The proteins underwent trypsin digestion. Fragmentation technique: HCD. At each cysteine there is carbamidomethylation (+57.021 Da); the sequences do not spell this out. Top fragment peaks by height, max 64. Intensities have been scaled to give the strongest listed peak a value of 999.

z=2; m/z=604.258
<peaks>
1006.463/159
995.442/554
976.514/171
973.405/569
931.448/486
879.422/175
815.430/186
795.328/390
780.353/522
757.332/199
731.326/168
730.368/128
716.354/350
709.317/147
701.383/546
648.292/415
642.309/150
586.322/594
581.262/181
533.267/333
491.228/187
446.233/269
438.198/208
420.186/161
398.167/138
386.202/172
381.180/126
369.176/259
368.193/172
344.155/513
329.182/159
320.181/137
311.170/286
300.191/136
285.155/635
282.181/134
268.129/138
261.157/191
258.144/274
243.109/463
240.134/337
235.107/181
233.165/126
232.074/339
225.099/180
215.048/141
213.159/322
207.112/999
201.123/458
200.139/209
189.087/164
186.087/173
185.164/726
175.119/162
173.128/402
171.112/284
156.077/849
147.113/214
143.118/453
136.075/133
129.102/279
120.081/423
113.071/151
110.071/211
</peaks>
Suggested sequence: SFSEDFSSSSK - fair, 70%
Marked peaks:
| m/z | ion |
|---|---|
| 120.081 | immonium F |
| 129.102 | y1-H2O |
| 147.113 | y1 |
| 207.112 | a2 |
| 235.107 | b2 |
| 642.309 | y6 |
| 757.332 | y7 |
| 973.405 | y9 |